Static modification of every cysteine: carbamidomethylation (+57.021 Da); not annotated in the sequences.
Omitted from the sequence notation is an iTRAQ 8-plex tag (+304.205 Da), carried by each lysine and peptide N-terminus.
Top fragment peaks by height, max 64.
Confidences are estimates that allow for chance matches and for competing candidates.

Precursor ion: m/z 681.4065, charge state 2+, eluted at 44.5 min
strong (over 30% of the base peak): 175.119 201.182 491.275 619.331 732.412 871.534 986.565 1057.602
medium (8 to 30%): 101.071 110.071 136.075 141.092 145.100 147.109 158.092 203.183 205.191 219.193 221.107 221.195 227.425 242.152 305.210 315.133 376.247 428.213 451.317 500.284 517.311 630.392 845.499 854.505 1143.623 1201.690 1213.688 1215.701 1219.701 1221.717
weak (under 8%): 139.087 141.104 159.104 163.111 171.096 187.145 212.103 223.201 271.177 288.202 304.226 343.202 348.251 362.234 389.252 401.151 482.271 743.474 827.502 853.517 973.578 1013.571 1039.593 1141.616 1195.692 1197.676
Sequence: ADQLIQTLR (confidence 99%)
Theoretical neutral mass: 1360.7981 Da
Intensity explained: 55%
Bond coverage: 8 of 8
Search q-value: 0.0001
Stretches of unproven order: none
What each peak is: 101.07 (immonium Q), 158.09 (y1-NH3), 175.12 (y1), 271.18 (y2-NH3), 288.20 (y2), 305.21 (whole tag), 348.25 (a1), 376.25 (b1), 389.25 (y3), 491.28 (b2), 500.28 (y4-NH3), 517.31 (y4), 619.33 (b3), 630.39 (y5), 732.41 (b4), 743.47 (y6), 827.50 (b5-H2O), 845.50 (b5), 853.52 (y7-H2O), 854.51 (y7-NH3), 871.53 (y7), 973.58 (b6), 986.57 (y8), 1057.60 (b7-NH3)

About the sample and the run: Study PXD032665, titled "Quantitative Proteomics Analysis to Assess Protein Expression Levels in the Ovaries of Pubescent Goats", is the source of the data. The sample derives from Capra hircus. Recorded for this sample: strain: Anhui white goat; material: ovary; itraq mix: prepubertal and pubertal ovaries. Digestion was done with trypsin. Measurements were performed with Q Exactive HF as the instrument.